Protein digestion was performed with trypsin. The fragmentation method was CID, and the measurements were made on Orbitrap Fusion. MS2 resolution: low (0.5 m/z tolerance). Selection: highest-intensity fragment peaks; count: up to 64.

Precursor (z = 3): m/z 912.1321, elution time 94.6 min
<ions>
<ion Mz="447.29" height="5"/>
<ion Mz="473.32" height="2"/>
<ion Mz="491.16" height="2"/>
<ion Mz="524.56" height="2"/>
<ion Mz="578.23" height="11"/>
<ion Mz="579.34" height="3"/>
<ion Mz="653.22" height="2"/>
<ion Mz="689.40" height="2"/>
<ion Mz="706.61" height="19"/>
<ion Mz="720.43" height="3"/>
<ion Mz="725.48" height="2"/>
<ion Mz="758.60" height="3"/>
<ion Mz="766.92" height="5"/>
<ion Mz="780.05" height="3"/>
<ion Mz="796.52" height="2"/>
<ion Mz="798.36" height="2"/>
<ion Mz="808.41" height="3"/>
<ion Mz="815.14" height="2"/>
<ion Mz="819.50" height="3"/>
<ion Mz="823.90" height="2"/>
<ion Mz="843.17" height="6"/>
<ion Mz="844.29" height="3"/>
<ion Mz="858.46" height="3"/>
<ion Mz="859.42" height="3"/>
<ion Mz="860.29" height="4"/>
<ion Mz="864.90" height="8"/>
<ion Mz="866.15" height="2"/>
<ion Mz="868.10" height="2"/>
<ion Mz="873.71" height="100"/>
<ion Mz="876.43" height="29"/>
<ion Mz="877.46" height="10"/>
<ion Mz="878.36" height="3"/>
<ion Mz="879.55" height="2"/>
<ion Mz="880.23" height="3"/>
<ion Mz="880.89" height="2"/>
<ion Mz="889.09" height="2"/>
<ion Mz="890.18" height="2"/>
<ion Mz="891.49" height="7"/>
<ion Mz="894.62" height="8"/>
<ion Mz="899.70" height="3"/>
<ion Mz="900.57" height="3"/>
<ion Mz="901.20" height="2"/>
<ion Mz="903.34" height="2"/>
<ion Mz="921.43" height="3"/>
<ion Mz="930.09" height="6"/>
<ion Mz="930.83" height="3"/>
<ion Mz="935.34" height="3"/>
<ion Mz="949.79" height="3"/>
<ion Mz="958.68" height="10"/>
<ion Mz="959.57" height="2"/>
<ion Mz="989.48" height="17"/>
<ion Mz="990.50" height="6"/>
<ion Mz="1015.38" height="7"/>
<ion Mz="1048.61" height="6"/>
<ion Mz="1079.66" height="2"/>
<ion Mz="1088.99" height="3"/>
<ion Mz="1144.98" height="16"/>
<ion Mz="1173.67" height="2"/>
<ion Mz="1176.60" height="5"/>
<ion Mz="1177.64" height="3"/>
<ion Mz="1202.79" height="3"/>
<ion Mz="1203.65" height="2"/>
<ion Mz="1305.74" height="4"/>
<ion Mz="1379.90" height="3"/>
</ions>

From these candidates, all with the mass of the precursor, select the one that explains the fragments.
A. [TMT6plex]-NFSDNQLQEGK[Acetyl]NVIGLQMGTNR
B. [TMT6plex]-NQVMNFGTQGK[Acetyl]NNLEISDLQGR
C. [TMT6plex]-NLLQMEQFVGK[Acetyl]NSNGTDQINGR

Candidate A.

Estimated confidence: 99%
Matched peaks:
  447.29 y4
  473.32 b2-H2O
  578.23 y5 or b3
  706.61 y13-H2O++ or y6
  766.92 b11++
  780.05 y14++
  819.50 y7
  858.46 y8-H2O
  859.42 y8-NH3
  873.71 b13++
  876.43 y8
  877.46 y8 M+1
  900.57 y16++
  930.09 b14++
  935.34 b6
  958.68 b15++
  989.48 y9
  990.50 y9 M+1
  1048.61 b7
  1144.98 b18++
  1176.60 b8
  1177.64 b8 M+1
  1202.79 y11
  1203.65 y11 M+1
  1305.74 b9